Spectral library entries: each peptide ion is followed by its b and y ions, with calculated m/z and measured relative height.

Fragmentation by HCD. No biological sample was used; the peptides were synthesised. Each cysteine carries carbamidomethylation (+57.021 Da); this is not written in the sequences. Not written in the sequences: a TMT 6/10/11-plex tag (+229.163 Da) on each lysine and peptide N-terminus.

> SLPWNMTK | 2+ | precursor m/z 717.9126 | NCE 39
317.20 999 b1
376.28 310 y1
430.29 799 b2
477.32 290 y2
503.27 50 y6²⁺
527.34 40 b3
559.82 20 y7²⁺
608.36 200 y3
713.42 70 b4
722.41 310 y4
827.46 140 b5
908.49 120 y5
958.50 60 b6
1005.54 689 y6
1059.55 30 b7
1118.62 60 y7

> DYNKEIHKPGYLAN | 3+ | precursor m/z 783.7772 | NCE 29
133.06 174 y1
204.10 95 y2
317.18 32 y3
345.20 492 b1
490.28 159 b4²⁺
508.26 79 b2
554.81 999 b5²⁺
564.82 95 y8²⁺
611.35 714 b6²⁺
621.36 79 y9²⁺
634.32 840 y6
679.88 571 b7²⁺
858.51 920 b8²⁺
864.51 48 y11²⁺
921.54 32 y12²⁺
979.56 48 b4
991.58 190 y7
1003.07 143 y13²⁺
1017.07 95 b11²⁺
1108.60 143 b5
1109.14 32 b13²⁺
1128.64 111 y8
1221.69 111 b6
1241.72 48 y9
1358.75 111 b7

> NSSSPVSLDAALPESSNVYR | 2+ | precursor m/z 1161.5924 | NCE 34
175.12 290 y1
338.18 100 y2
344.21 400 b1
431.25 270 b2
437.25 30 y3
518.28 470 b3
551.29 40 y4
605.31 909 b4
638.33 80 y5
702.36 30 b5
725.36 360 y6
801.43 400 b6
888.46 260 b7
951.45 999 y8
1001.55 140 b8
1064.54 240 y9
1116.57 689 b9
1135.57 160 y10
1187.61 220 b10
1206.61 959 y11
1258.65 420 b11
1321.64 230 y12
1371.73 390 b12
1434.72 110 y13
1521.75 190 y14
1597.83 40 b14
1717.88 140 y16
1804.91 50 y17

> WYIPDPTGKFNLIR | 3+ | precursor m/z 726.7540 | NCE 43
175.12 500 y1
288.20 50 y2
401.29 50 y3
416.25 819 b1
510.33 10 y6²⁺
515.33 40 y4
538.84 60 y7²⁺
579.31 899 b2
589.37 50 y8²⁺
637.89 999 y9²⁺
662.40 50 y5
692.40 350 b3
695.41 10 y10²⁺
743.93 80 y11²⁺
889.49 20 b11²⁺
904.48 210 b5
1076.68 40 y7
1177.73 20 y8
1274.78 150 y9
1486.86 30 y11

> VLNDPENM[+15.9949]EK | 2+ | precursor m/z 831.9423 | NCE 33
329.24 260 b1
376.28 140 y1
442.32 150 b2
496.75 20 y6²⁺
505.32 40 y2
556.37 100 b3
652.35 20 y3
671.39 999 b4
766.40 50 y4
897.49 50 b6
992.49 330 y6
1011.53 30 b7
1107.52 20 y7
1158.57 20 b8
1221.56 40 y8
1287.61 20 b9
1334.65 50 y9